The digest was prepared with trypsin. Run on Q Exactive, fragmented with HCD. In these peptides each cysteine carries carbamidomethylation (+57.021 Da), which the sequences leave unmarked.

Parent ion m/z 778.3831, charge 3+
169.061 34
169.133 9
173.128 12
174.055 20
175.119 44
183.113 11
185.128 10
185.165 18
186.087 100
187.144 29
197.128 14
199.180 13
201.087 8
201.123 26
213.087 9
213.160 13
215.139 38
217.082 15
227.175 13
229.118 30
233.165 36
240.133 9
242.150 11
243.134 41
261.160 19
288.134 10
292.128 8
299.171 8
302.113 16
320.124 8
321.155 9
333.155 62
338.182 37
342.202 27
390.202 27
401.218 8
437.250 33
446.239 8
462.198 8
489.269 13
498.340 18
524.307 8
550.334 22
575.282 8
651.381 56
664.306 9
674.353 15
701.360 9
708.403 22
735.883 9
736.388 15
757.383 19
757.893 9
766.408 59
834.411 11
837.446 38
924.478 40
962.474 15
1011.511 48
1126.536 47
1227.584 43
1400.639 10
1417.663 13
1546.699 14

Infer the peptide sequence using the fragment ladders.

Precursor m/z 778.3831, charge 3+, neutral mass 2332.127 Da.

The y ladder begins at 19.018 (water plus a proton) and is read from the C-terminus:
y1 175.119: +156.101 = R
y2 338.182: +163.063 = Y
y3 437.250: +99.068 = V
y4 550.334: +113.084 = L/I
y5 651.381: +101.047 = T
y6 766.408: +115.027 = D
y7 837.446: +71.038 = A
y8 924.478: +87.032 = S
y9 1011.511: +87.033 = S
y10 1126.536: +115.025 = D
y11 1227.584: +101.048 = T
y12 1417.663: +190.079 = W(+3.99)
y13 1546.699: +129.036 = E
Subtracting the last y ion from MH+: 786.44 = a stretch of undetermined residues

Here is the b series, read from the N-terminus and starting from a proton (1.007):
b2 186.087: +185.080 = a gap that may be A + N, or G + Q (this step gives no order)
b3 333.155: +147.068 = F
b4 446.239: +113.084 = L/I
b5 575.282: +129.043 = E
b6 674.353: +99.071 = V

b 674.353 plus y 1546.699 differs from the neutral mass plus two protons by 113.09 = L/I

These steps get as far as <185.080>FLEVLEW[+3.9949]TDSSADTLVYR, leaving the gaps open. Leu and Ile weigh the same, so both are written L.

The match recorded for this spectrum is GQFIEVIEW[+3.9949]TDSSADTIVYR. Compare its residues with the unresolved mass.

- GQ: calculated 185.080, observed 185.080
Whole peptide: calculated 2332.122 Da, measured 2332.127.

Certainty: strong, 90%
Labelled peaks: 169.06 is b2-NH3, 175.12 is y1, 185.17 is int(VI-CO), 186.09 is b2, 187.14 is int(TI-CO), 197.13 is int(TI-H2O), 201.12 is int(EV-CO), 213.16 is int(VI), 215.14 is int(TI), 217.08 is int(TD), 229.12 is int(EV), 233.17 is int(FI-CO), 243.13 is int(IE), 261.16 is int(FI), 292.13 is int(W[+3.9949]T), 302.11 is int(EW[+3.9949]-H2O), 320.12 is int(EW[+3.9949]), 321.16 is y2-NH3, 333.16 is b3, 338.18 is y2, 342.20 is int(IEV), 390.20 is int(FIE), 437.25 is y3, 446.24 is b4, 489.27 is int(FIEV), 550.33 is y4, 575.28 is b5, 651.38 is y5, 674.35 is b6, 766.41 is y6, 837.45 is y7, 924.48 is y8, 1011.51 is y9, 1126.54 is y10, 1227.58 is y11, 1400.64 is y12-NH3, 1417.66 is y12, 1546.70 is y13